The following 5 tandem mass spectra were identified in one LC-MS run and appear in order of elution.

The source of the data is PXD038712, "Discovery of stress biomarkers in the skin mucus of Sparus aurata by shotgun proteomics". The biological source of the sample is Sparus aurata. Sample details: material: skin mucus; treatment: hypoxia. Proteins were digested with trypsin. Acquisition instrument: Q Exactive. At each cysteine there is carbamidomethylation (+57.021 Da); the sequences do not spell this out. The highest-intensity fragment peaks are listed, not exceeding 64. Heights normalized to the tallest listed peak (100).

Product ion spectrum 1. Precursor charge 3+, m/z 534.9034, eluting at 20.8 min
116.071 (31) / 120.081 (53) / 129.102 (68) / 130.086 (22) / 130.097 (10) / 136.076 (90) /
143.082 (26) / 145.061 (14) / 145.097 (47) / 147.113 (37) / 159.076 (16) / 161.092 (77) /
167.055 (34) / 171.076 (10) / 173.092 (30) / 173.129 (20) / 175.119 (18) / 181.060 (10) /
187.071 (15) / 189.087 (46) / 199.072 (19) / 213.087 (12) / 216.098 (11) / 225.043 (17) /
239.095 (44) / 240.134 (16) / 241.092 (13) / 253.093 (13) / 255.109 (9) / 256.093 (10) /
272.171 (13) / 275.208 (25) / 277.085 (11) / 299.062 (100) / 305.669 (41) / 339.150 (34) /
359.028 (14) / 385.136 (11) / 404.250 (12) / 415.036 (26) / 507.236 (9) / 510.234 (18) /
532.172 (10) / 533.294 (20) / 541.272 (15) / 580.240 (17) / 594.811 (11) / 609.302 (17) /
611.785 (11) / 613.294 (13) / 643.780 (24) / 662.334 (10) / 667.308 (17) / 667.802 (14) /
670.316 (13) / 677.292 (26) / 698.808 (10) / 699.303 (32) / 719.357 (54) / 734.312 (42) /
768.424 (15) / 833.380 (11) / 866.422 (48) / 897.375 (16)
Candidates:
* TSQGSEM(+15.99)FGEEEKK (prob. 0.99)
Bonds covered: 10 of 13
Peaks accounted for:
116.071 (31) <unknown> / 120.081 (53) <F immonium> / 129.102 (68) <y1-18> / 130.086 (22) <y1-17> / 130.097 (10) <unknown> / 136.076 (90) <unknown> /
143.082 (26) <unknown> / 145.061 (14) <unknown> / 145.097 (47) <unknown> / 147.113 (37) <y1> / 159.076 (16) <unknown> / 161.092 (77) <a2> /
167.055 (34) <unknown> / 171.076 (10) <b2-18> / 173.092 (30) <unknown> / 173.129 (20) <unknown> / 175.119 (18) <unknown> / 181.060 (10) <unknown> /
187.071 (15) <unknown> / 189.087 (46) <b2> / 199.072 (19) <unknown> / 213.087 (12) <unknown> / 216.098 (11) <unknown> / 225.043 (17) <unknown> /
239.095 (44) <unknown> / 240.134 (16) <unknown> / 241.092 (13) <unknown> / 253.093 (13) <unknown> / 255.109 (9) <unknown> / 256.093 (10) <unknown> /
272.171 (13) <unknown> / 275.208 (25) <y2> / 277.085 (11) <unknown> / 299.062 (100) <unknown> / 305.669 (41) <unknown> / 339.150 (34) <unknown> /
359.028 (14) <unknown> / 385.136 (11) <unknown> / 404.250 (12) <y3> / 415.036 (26) <unknown> / 507.236 (9) <y8^2+> / 510.234 (18) <unknown> /
532.172 (10) <unknown> / 533.294 (20) <y4> / 541.272 (15) <unknown> / 580.240 (17) <unknown> / 594.811 (11) <unknown> / 609.302 (17) <unknown> /
611.785 (11) <y11-64^2+> / 613.294 (13) <unknown> / 643.780 (24) <y11^2+> / 662.334 (10) <y5> / 667.308 (17) <unknown> / 667.802 (14) <unknown> /
670.316 (13) <unknown> / 677.292 (26) <unknown> / 698.808 (10) <y12-18^2+> / 699.303 (32) <y12-17^2+> / 719.357 (54) <y6> / 734.312 (42) <unknown> /
768.424 (15) <unknown> / 833.380 (11) <unknown> / 866.422 (48) <y7> / 897.375 (16) <unknown>

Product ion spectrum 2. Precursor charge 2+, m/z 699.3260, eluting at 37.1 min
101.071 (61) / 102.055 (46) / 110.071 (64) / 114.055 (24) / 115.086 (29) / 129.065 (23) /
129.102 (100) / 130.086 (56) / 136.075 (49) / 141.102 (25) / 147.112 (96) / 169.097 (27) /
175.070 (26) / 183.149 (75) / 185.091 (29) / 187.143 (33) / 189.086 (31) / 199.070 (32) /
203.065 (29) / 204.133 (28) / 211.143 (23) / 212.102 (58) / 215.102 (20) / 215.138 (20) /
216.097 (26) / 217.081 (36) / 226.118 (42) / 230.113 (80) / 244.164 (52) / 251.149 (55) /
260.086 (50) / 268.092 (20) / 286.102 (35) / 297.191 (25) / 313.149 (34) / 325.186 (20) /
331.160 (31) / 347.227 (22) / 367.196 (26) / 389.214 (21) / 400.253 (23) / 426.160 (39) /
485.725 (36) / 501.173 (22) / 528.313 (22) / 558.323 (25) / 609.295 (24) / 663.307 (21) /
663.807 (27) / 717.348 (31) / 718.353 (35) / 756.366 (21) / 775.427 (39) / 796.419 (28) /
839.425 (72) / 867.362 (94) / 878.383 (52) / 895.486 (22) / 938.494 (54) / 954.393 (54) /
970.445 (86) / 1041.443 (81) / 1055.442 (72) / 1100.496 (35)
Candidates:
* GATLTSPCQDYGK (prob. 0.90)
Bonds covered: 8 of 12
Peaks accounted for:
101.071 (61) <a2> / 102.055 (46) <unknown> / 110.071 (64) <unknown> / 114.055 (24) <unknown> / 115.086 (29) <unknown> / 129.065 (23) <b2> /
129.102 (100) <y1-18> / 130.086 (56) <y1-17> / 136.075 (49) <Y immonium> / 141.102 (25) <unknown> / 147.112 (96) <y1> / 169.097 (27) <unknown> /
175.070 (26) <unknown> / 183.149 (75) <unknown> / 185.091 (29) <unknown> / 187.143 (33) <unknown> / 189.086 (31) <unknown> / 199.070 (32) <unknown> /
203.065 (29) <unknown> / 204.133 (28) <y2> / 211.143 (23) <unknown> / 212.102 (58) <b3-18> / 215.102 (20) <unknown> / 215.138 (20) <unknown> /
216.097 (26) <unknown> / 217.081 (36) <unknown> / 226.118 (42) <unknown> / 230.113 (80) <b3> / 244.164 (52) <unknown> / 251.149 (55) <unknown> /
260.086 (50) <unknown> / 268.092 (20) <unknown> / 286.102 (35) <unknown> / 297.191 (25) <unknown> / 313.149 (34) <unknown> / 325.186 (20) <b4-18> /
331.160 (31) <unknown> / 347.227 (22) <unknown> / 367.196 (26) <y3> / 389.214 (21) <unknown> / 400.253 (23) <unknown> / 426.160 (39) <unknown> /
485.725 (36) <unknown> / 501.173 (22) <int. PCQD> / 528.313 (22) <unknown> / 558.323 (25) <unknown> / 609.295 (24) <unknown> / 663.307 (21) <unknown> /
663.807 (27) <unknown> / 717.348 (31) <unknown> / 718.353 (35) <unknown> / 756.366 (21) <unknown> / 775.427 (39) <unknown> / 796.419 (28) <unknown> /
839.425 (72) <unknown> / 867.362 (94) <y7> / 878.383 (52) <unknown> / 895.486 (22) <unknown> / 938.494 (54) <unknown> / 954.393 (54) <y8> /
970.445 (86) <unknown> / 1041.443 (81) <unknown> / 1055.442 (72) <y9> / 1100.496 (35) <unknown>

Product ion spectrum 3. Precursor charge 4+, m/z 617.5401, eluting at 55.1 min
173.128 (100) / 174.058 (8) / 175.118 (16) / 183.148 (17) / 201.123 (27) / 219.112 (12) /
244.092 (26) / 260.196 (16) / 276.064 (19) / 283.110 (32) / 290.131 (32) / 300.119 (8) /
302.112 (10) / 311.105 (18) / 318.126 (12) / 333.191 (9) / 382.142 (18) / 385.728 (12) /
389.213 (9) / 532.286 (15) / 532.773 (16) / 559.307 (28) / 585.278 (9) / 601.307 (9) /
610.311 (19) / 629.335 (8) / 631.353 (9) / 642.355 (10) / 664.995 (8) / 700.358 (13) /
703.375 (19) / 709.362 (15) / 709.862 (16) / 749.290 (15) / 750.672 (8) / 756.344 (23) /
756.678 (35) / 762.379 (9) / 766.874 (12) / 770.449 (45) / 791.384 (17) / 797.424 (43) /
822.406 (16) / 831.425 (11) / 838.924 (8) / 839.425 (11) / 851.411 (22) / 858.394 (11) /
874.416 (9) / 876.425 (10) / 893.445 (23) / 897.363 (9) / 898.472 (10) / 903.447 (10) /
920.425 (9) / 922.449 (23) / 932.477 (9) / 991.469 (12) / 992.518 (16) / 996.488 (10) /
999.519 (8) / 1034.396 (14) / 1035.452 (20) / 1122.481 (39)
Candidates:
* TVCDWETGREPHNDPALRGEK (prob. 0.90)
Bonds covered: 6 of 20
Peaks accounted for:
173.128 (100) <a2> / 174.058 (8) <unknown> / 175.118 (16) <unknown> / 183.148 (17) <unknown> / 201.123 (27) <b2> / 219.112 (12) <unknown> /
244.092 (26) <unknown> / 260.196 (16) <unknown> / 276.064 (19) <unknown> / 283.110 (32) <unknown> / 290.131 (32) <unknown> / 300.119 (8) <unknown> /
302.112 (10) <unknown> / 311.105 (18) <unknown> / 318.126 (12) <unknown> / 333.191 (9) <unknown> / 382.142 (18) <unknown> / 385.728 (12) <y7^2+> /
389.213 (9) <unknown> / 532.286 (15) <unknown> / 532.773 (16) <unknown> / 559.307 (28) <unknown> / 585.278 (9) <unknown> / 601.307 (9) <unknown> /
610.311 (19) <unknown> / 629.335 (8) <unknown> / 631.353 (9) <unknown> / 642.355 (10) <unknown> / 664.995 (8) <unknown> / 700.358 (13) <unknown> /
703.375 (19) <unknown> / 709.362 (15) <unknown> / 709.862 (16) <unknown> / 749.290 (15) <unknown> / 750.672 (8) <unknown> / 756.344 (23) <y19^3+> /
756.678 (35) <y19^3+ M+1> / 762.379 (9) <unknown> / 766.874 (12) <unknown> / 770.449 (45) <y7> / 791.384 (17) <unknown> / 797.424 (43) <unknown> /
822.406 (16) <unknown> / 831.425 (11) <unknown> / 838.924 (8) <y15^2+> / 839.425 (11) <y15^2+ M+1> / 851.411 (22) <unknown> / 858.394 (11) <unknown> /
874.416 (9) <unknown> / 876.425 (10) <unknown> / 893.445 (23) <unknown> / 897.363 (9) <unknown> / 898.472 (10) <unknown> / 903.447 (10) <y16^2+> /
920.425 (9) <unknown> / 922.449 (23) <unknown> / 932.477 (9) <unknown> / 991.469 (12) <unknown> / 992.518 (16) <unknown> / 996.488 (10) <y17^2+> /
999.519 (8) <y9> / 1034.396 (14) <unknown> / 1035.452 (20) <unknown> / 1122.481 (39) <unknown>
Further peaks fit a co-eluting peptide: M(+15.99)YAYEPSDIK (2+), giving y2 260.20, b2 311.11, b3 382.14, y5 559.31, y7 851.41, y8 922.45

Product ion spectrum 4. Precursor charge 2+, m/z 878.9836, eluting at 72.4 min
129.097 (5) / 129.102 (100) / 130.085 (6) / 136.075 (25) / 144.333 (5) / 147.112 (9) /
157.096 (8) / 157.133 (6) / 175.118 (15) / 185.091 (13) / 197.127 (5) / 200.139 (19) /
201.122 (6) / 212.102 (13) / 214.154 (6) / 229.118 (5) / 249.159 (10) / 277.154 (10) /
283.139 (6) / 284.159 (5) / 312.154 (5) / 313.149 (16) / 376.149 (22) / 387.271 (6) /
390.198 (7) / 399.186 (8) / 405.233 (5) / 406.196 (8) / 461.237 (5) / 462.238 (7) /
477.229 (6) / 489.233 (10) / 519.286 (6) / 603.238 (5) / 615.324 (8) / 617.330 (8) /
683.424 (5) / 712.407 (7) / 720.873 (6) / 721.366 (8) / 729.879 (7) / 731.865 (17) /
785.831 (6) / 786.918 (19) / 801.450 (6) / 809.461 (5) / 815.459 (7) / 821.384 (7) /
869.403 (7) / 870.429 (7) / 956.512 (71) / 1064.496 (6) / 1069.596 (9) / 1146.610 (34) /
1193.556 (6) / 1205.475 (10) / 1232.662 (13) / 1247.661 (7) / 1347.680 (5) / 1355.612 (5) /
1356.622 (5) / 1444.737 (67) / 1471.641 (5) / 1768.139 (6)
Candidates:
* IAKPDYIPTQQDVLR (prob. 0.99)
Bonds covered: 8 of 14
Peaks accounted for:
129.097 (5) <unknown> / 129.102 (100) <unknown> / 130.085 (6) <unknown> / 136.075 (25) <Y immonium> / 144.333 (5) <unknown> / 147.112 (9) <unknown> /
157.096 (8) <unknown> / 157.133 (6) <a2> / 175.118 (15) <y1> / 185.091 (13) <unknown> / 197.127 (5) <unknown> / 200.139 (19) <unknown> /
201.122 (6) <unknown> / 212.102 (13) <unknown> / 214.154 (6) <unknown> / 229.118 (5) <unknown> / 249.159 (10) <unknown> / 277.154 (10) <unknown> /
283.139 (6) <unknown> / 284.159 (5) <unknown> / 312.154 (5) <unknown> / 313.149 (16) <unknown> / 376.149 (22) <int. PDY> / 387.271 (6) <y3> /
390.198 (7) <unknown> / 399.186 (8) <unknown> / 405.233 (5) <unknown> / 406.196 (8) <unknown> / 461.237 (5) <unknown> / 462.238 (7) <unknown> /
477.229 (6) <unknown> / 489.233 (10) <int. PDYI> / 519.286 (6) <unknown> / 603.238 (5) <unknown> / 615.324 (8) <unknown> / 617.330 (8) <unknown> /
683.424 (5) <unknown> / 712.407 (7) <unknown> / 720.873 (6) <unknown> / 721.366 (8) <unknown> / 729.879 (7) <unknown> / 731.865 (17) <unknown> /
785.831 (6) <unknown> / 786.918 (19) <y13^2+> / 801.450 (6) <b7> / 809.461 (5) <unknown> / 815.459 (7) <unknown> / 821.384 (7) <unknown> /
869.403 (7) <unknown> / 870.429 (7) <unknown> / 956.512 (71) <y8> / 1064.496 (6) <unknown> / 1069.596 (9) <y9> / 1146.610 (34) <unknown> /
1193.556 (6) <unknown> / 1205.475 (10) <unknown> / 1232.662 (13) <y10> / 1247.661 (7) <unknown> / 1347.680 (5) <y11> / 1355.612 (5) <unknown> /
1356.622 (5) <unknown> / 1444.737 (67) <y12> / 1471.641 (5) <unknown> / 1768.139 (6) <unknown>
Further peaks fit a co-eluting peptide: SPVDYNTSAGVWSQDK (2+), giving y1 147.11, b2 185.09, b3 284.16, y3 390.20, b4 399.19, y4 477.23, y12 1355.61

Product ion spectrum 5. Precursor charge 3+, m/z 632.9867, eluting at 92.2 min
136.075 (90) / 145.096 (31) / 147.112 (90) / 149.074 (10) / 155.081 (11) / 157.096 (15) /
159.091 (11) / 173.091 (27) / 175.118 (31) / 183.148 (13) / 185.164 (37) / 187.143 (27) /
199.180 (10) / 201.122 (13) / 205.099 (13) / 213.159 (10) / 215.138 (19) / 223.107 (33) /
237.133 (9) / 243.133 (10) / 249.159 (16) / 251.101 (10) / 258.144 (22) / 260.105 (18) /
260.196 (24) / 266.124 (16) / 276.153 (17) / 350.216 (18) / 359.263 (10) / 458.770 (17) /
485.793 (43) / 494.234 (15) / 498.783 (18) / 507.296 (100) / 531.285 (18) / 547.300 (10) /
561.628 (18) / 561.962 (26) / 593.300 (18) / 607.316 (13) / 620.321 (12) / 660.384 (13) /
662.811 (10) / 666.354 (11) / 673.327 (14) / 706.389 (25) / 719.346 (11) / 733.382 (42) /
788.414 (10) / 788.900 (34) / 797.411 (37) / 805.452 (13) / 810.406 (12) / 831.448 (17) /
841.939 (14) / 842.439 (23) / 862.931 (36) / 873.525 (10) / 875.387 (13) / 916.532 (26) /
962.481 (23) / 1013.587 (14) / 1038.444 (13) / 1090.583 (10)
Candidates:
* ATMQNLNDRLSTYLEK (prob. 0.90)
Bonds covered: 6 of 15
Peaks accounted for:
136.075 (90) <Y immonium> / 145.096 (31) <a2> / 147.112 (90) <y1> / 149.074 (10) <unknown> / 155.081 (11) <b2-18> / 157.096 (15) <unknown> /
159.091 (11) <unknown> / 173.091 (27) <b2> / 175.118 (31) <unknown> / 183.148 (13) <unknown> / 185.164 (37) <unknown> / 187.143 (27) <unknown> /
199.180 (10) <unknown> / 201.122 (13) <unknown> / 205.099 (13) <unknown> / 213.159 (10) <unknown> / 215.138 (19) <unknown> / 223.107 (33) <unknown> /
237.133 (9) <unknown> / 243.133 (10) <unknown> / 249.159 (16) <unknown> / 251.101 (10) <unknown> / 258.144 (22) <y2-18> / 260.105 (18) <unknown> /
260.196 (24) <unknown> / 266.124 (16) <unknown> / 276.153 (17) <y2> / 350.216 (18) <unknown> / 359.263 (10) <unknown> / 458.770 (17) <unknown> /
485.793 (43) <unknown> / 494.234 (15) <unknown> / 498.783 (18) <unknown> / 507.296 (100) <unknown> / 531.285 (18) <unknown> / 547.300 (10) <unknown> /
561.628 (18) <unknown> / 561.962 (26) <unknown> / 593.300 (18) <unknown> / 607.316 (13) <unknown> / 620.321 (12) <unknown> / 660.384 (13) <unknown> /
662.811 (10) <unknown> / 666.354 (11) <unknown> / 673.327 (14) <b12^2+> / 706.389 (25) <unknown> / 719.346 (11) <unknown> / 733.382 (42) <y12^2+> /
788.414 (10) <unknown> / 788.900 (34) <y13-17^2+> / 797.411 (37) <y13^2+> / 805.452 (13) <unknown> / 810.406 (12) <unknown> / 831.448 (17) <unknown> /
841.939 (14) <unknown> / 842.439 (23) <unknown> / 862.931 (36) <y14^2+> / 873.525 (10) <unknown> / 875.387 (13) <unknown> / 916.532 (26) <unknown> /
962.481 (23) <unknown> / 1013.587 (14) <unknown> / 1038.444 (13) <unknown> / 1090.583 (10) <unknown>
Further peaks fit a co-eluting peptide: IVHQEVVKMEEDVVLK (3+), giving b2 213.16, y2 260.20, b3 350.22, y3 359.26, b5 607.32, b6 706.39, b7 805.45, y8 962.48, y9 1090.58